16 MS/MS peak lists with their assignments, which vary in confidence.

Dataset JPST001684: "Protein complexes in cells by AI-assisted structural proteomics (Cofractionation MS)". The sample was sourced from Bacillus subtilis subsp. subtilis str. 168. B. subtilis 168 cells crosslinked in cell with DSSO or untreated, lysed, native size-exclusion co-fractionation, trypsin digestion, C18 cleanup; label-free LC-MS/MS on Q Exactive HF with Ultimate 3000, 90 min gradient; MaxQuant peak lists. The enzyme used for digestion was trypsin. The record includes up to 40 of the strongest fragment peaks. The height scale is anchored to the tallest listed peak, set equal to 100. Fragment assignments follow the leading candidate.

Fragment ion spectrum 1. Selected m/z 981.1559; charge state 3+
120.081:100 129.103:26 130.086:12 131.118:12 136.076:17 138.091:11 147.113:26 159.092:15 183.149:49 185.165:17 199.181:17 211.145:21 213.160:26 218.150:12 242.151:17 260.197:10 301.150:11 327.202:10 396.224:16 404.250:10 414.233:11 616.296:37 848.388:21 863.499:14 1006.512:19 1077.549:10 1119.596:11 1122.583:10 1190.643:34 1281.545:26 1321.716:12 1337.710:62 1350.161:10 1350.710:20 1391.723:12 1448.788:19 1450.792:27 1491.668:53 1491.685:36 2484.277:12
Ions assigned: y1+ at 147.113, y2+ at 218.150, y6+ at 616.296, y8+ at 848.388, y12+ at 1281.545, y14+ at 1491.685, b9+ at 1006.512, b10+ at 1119.596, b11+ at 1190.643, b12+ at 1337.710, b13+ at 1450.792, y1-H2O+ at 129.103, y1-NH3+ at 130.086, a2+ at 199.181, int LP-CO at 183.149, int LP at 211.145, Imm-F at 120.081
Potential peptides:
  LIGELN[Deamidated]HIDLAFLPIGDNFTMGPEDAK (80%)
Measured neutral mass: 2940.446 Da

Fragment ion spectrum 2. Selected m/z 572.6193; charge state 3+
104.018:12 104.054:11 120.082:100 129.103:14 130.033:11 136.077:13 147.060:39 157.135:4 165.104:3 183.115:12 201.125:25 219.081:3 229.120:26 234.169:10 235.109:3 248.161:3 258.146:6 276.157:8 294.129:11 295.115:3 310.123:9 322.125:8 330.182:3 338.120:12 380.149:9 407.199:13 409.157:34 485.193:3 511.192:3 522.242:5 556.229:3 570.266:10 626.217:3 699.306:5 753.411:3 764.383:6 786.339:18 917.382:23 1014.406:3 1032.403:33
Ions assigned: y2+ at 276.157, y3+ at 407.199, y4+ at 570.266, y5+ at 699.306, y6+ at 786.339, y7+ at 917.382, y8+ at 1032.403, y12++ at 764.383, y1-H2O+ at 129.103, y2-H2O+ at 258.146, y8-H2O+ at 1014.406, int SEY at 380.149, int MSEY at 511.192, Imm-M at 104.054, Imm-Y at 136.077
Potential peptides:
  DAIIRLDMSEYMEK via the M+2 peak (90%)
Theoretical neutral mass: 1712.8113 Da
Matched intensity: 33%
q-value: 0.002
Measured neutral mass: 1714.836 Da (M+2 peak)

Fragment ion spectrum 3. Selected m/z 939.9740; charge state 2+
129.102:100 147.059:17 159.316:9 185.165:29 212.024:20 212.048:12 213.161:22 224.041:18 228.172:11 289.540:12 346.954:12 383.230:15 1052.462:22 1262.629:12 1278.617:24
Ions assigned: y8+ at 1052.462, y10+ at 1278.617, y1-H2O+ at 129.102
Potential peptides:
  KDIENLINSYHWM[Oxidation]AK via the M+1 peak (40%)
  KDIENLINSYHW[Oxidation]MAK via the M+1 peak (10%)
Localization is not certain.
Measured neutral mass: 1877.933 Da (M+1 peak)

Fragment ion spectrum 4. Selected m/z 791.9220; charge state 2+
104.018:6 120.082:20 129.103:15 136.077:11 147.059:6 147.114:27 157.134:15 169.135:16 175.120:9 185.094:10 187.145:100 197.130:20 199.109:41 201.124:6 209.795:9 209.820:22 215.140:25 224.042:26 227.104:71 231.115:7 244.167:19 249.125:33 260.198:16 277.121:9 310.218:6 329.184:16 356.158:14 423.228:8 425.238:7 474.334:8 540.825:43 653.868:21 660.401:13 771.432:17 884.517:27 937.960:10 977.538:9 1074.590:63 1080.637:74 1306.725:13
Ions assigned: y1+ at 147.114, y2+ at 244.167, y7+ at 771.432, y8+ at 884.517, y10+ at 1080.637, y10++ at 540.825, y12+ at 1306.725, y12++ at 653.868, b2+ at 277.121, y1-H2O+ at 129.103, b3-H2O+ at 356.158, a2+ at 249.125, int PEPV at 423.228, Imm-F at 120.082
Potential peptides:
  EFPEPVIDVAIEPK (90%)
Theoretical neutral mass: 1581.8290 Da
Matched intensity: 38%
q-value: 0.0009
Measured neutral mass: 1581.829 Da

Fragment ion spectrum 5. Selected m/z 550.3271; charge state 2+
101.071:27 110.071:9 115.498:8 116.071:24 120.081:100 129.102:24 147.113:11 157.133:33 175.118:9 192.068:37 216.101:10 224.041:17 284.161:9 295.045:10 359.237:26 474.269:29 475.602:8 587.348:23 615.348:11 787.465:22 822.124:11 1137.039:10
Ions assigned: y1+ at 175.118, y4+ at 474.269, y5+ at 587.348, y7+ at 787.465, a2+ at 157.133, Imm-Q at 101.071
Potential peptides:
  ALQSILD[Methyl]AVR (35%)
Measured neutral mass: 1098.640 Da

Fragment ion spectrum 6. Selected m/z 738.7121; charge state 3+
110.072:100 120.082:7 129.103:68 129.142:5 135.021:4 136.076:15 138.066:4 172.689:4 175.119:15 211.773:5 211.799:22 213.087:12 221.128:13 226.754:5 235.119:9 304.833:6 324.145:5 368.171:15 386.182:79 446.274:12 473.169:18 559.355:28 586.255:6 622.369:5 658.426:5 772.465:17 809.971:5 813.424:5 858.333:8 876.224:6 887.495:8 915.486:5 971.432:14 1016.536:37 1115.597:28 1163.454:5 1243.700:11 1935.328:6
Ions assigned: y1+ at 175.119, y4+ at 446.274, y5+ at 559.355, y6+ at 658.426, y7+ at 772.465, y8+ at 887.495, y9+ at 1016.536, y10+ at 1115.597, y11+ at 1243.700, b3+ at 386.182, b8+ at 971.432, b3-H2O+ at 368.171, a2+ at 221.128, int PD at 213.087, int HP at 235.119, int PDME at 473.169, int PDMEI at 586.255, Imm-H at 110.072, Imm-F at 120.082
Potential peptides:
  TFHPDMEIKVEDNVLTVAR (99%)
Theoretical neutral mass: 2213.1151 Da
Matched intensity: 70%
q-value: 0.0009
Measured neutral mass: 2213.114 Da

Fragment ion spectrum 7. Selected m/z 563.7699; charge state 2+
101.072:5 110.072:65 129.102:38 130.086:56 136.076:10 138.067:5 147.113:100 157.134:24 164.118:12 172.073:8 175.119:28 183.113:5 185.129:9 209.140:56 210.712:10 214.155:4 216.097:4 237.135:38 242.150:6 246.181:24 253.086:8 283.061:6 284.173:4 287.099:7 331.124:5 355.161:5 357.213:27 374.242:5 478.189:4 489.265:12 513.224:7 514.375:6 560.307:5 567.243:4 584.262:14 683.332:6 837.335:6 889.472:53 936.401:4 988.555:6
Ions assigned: y1+ at 147.113, y2+ at 246.181, y3+ at 374.242, y4+ at 513.224, y5+ at 584.262, y6+ at 683.332, b2+ at 216.097, b3+ at 331.124, y1-H2O+ at 129.102, y1-NH3+ at 130.086, y3-NH3+ at 357.213, y5-NH3+ at 567.243, Imm-Q at 101.072
Potential peptides:
  TNDLVADQVK plus an aluminium ion in place of three protons (+23.958 Da), site not determined (90%)
Measured neutral mass: 1125.525 Da

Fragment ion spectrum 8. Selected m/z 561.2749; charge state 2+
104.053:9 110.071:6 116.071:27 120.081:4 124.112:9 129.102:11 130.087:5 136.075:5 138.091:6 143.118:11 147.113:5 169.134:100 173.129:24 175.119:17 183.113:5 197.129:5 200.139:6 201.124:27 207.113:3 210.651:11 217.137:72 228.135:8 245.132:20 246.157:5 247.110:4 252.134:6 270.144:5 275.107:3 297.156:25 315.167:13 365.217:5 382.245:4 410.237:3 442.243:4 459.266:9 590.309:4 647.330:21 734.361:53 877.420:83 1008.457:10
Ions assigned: y1+ at 175.119, y2+ at 246.157, y4+ at 459.266, y5+ at 590.309, y6+ at 647.330, y7+ at 734.361, y8+ at 877.420, y9+ at 1008.457, b2+ at 245.132, y4-NH3+ at 442.243, a2+ at 217.137, int ME[Methyl]-CO at 247.110, int ME[Methyl] at 275.107, Imm-M at 104.053
Potential peptides:
  LME[Methyl]SGMNVAR (90%)
Theoretical neutral mass: 1120.5369 Da
Matched intensity: 48%
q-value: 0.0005
Measured neutral mass: 1120.535 Da

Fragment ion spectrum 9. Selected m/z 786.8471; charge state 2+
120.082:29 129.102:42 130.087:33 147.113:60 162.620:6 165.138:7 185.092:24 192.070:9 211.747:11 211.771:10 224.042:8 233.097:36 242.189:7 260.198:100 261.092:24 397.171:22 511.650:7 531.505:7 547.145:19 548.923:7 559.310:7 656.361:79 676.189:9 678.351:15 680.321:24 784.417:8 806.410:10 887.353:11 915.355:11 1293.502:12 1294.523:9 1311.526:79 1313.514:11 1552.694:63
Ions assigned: y1+ at 147.113, y2+ at 260.198, y5+ at 559.310, y6+ at 656.361, y8+ at 784.417, b2+ at 261.092, b4+ at 547.145, b5+ at 676.189, y1-H2O+ at 129.102, y1-NH3+ at 130.087, y2-H2O+ at 242.189, a2+ at 233.097, int PS at 185.092, int PPSD at 397.171, Imm-F at 120.082
Potential peptides:
  EMFDELGAPPSDIK, carrying an aluminium ion in place of three protons (+23.958 Da) at an undetermined site (90%)
Measured neutral mass: 1571.680 Da

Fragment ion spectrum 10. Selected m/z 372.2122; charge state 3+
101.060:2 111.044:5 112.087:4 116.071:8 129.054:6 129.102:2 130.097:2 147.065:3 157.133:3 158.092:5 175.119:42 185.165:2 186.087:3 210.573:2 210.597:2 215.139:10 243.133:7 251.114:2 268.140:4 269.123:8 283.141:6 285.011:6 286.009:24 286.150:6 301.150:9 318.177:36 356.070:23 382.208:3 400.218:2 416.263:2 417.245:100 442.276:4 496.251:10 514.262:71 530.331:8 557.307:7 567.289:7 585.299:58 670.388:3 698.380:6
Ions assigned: y1+ at 175.119, y2+ at 318.177, y3+ at 417.245, y4+ at 530.331, b2+ at 286.150, b4+ at 514.262, b5+ at 585.299, b6+ at 698.380, y1-NH3+ at 158.092, y2-NH3+ at 301.150, y3-NH3+ at 400.218, b2-H2O+ at 268.140, b2-NH3+ at 269.123, b3-NH3+ at 382.208, b4-H2O+ at 496.251, b5-H2O+ at 567.289, a5+ at 557.307, a6+ at 670.388, int VE[Methyl]-CO at 215.139, int VE[Methyl] at 243.133, Imm-R-NH3 at 112.087
Potential peptides:
  ERIDAIVE[Methyl]R (90%)
Theoretical neutral mass: 1113.6142 Da
Matched intensity: 79%
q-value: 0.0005
Measured neutral mass: 1113.615 Da

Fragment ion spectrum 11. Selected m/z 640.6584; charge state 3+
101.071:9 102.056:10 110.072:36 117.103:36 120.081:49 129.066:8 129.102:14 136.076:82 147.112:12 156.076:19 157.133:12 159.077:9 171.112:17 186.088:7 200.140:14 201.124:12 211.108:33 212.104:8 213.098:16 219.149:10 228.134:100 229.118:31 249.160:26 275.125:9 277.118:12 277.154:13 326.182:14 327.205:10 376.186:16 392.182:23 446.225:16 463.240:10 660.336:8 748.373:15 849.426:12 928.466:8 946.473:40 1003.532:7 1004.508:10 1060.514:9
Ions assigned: y1+ at 156.076, y2+ at 213.098, y3+ at 326.182, y4+ at 463.240, y7+ at 748.373, y8+ at 849.426, y9+ at 946.473, y10+ at 1060.514, b2+ at 228.134, b3+ at 327.205, y9-H2O+ at 928.466, b2-NH3+ at 211.108, a2+ at 200.140, int SA at 159.077, int LG at 171.112, int AN at 186.088, int VE-CO at 201.124, int NP at 212.104, int VE at 229.118, int EF at 277.118, int VEF at 376.186, Imm-Q at 101.071, Imm-E at 102.056, Imm-H at 110.072, Imm-F at 120.081
Potential peptides:
  VQVEFVSANPTGDLHLGH (99%)
Theoretical neutral mass: 1918.9537 Da
Matched intensity: 64%
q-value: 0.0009
Measured neutral mass: 1918.953 Da

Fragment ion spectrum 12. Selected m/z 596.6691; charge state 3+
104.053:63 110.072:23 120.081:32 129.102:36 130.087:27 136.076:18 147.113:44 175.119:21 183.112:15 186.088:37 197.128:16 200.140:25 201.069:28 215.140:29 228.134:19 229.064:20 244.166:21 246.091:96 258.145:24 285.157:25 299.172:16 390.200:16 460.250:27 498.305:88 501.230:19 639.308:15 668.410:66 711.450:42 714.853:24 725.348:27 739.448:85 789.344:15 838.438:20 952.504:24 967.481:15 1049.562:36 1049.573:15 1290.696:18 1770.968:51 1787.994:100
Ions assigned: y1+ at 147.113, y5+ at 639.308, y8+ at 952.504, y9+ at 1049.562, y12+ at 1290.696, b4+ at 498.305, b6+ at 668.410, b7+ at 739.448, y1-H2O+ at 129.102, y1-NH3+ at 130.087, a7+ at 711.450, p+ at 1787.994
Potential peptides:
  RLLDLGAPSIIVQNEK with a sodium ion in place of a proton (+21.982 Da); the site is not settled (40%)
Measured neutral mass: 1786.985 Da

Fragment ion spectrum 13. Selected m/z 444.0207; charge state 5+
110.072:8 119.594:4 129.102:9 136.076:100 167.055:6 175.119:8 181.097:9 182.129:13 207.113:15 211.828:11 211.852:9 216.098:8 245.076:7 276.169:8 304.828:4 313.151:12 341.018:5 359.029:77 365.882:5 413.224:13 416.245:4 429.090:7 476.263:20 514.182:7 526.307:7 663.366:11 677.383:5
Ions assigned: y1+ at 175.119, y2+ at 276.169, y3+ at 413.224, y3++ at 207.113, y4+ at 526.307, y5+ at 663.366, b2+ at 216.098, b5-NH3+ at 514.182, int DE at 245.076, Imm-H at 110.072, Imm-Y at 136.076
Potential peptides:
  NTDEALLAYQN[Deamidated]GYVHLHTR (65%)
Measured neutral mass: 2215.067 Da

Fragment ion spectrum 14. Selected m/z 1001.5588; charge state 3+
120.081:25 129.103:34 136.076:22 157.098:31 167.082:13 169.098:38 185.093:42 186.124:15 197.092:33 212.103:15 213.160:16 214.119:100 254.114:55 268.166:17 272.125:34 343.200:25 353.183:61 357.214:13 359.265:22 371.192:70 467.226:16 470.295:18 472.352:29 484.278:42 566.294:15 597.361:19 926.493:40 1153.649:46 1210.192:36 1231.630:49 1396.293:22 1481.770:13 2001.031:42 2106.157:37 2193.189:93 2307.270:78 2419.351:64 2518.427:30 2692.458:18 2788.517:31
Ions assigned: y3+ at 359.265, y4+ at 472.352, y11+ at 1231.630, y13+ at 1481.770, y19+ at 2106.157, y20+ at 2193.189, y21++ at 1153.649, y22+ at 2419.351, y22++ at 1210.192, y23+ at 2518.427, y25+ at 2692.458, b2+ at 214.119, y1-H2O+ at 129.103, b2-NH3+ at 197.092, b5-H2O+ at 467.226, b6-H2O+ at 566.294, a2+ at 186.124, int GV at 157.098, int PS-H2O at 167.082, int PS at 185.093, int NP at 212.103, int VI at 213.160, int PSS-H2O at 254.114, int PSS at 272.125, int LSGV at 357.214, int PSSV at 371.192, int PSSVI at 484.278, int PSSVIL at 597.361
Potential peptides:
  VNPSSVILSGVLLLEHLGW[Oxidation]NEAADLVIK (35%)
Measured neutral mass: 3001.655 Da

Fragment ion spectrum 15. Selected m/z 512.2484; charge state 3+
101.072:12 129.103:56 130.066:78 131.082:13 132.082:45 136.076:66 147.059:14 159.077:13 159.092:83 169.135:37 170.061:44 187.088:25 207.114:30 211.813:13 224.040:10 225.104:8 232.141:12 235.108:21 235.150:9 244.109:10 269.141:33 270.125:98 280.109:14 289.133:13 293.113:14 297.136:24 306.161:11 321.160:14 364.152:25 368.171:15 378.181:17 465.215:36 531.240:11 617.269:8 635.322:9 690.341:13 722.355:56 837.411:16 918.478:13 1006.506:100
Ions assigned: y2+ at 321.160, y3+ at 378.181, y4+ at 465.215, y6+ at 635.322, y7+ at 722.355, y9+ at 918.478, b2+ at 159.077, b6+ at 617.269, y1-H2O+ at 129.103, a2+ at 131.082, Imm-Q at 101.072, Imm-W at 159.092
Potential peptides:
  ASSGWQPVSGISGC[+71.0371]K (90%)
Measured neutral mass: 1533.723 Da

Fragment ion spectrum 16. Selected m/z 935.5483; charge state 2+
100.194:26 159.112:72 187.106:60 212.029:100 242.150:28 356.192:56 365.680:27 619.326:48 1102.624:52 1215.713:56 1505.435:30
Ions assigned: y5+ at 619.326, y10+ at 1102.624, y11+ at 1215.713, b2+ at 187.106, a2+ at 159.112, int IQ at 242.150, int IQN at 356.192
Potential peptides:
  SVIQNLLGTVLITE[Methyl]DLK (25%)
  SVIQNLLGTVLITED[Methyl]LK (15%)
Localization is not certain.
Measured neutral mass: 1869.082 Da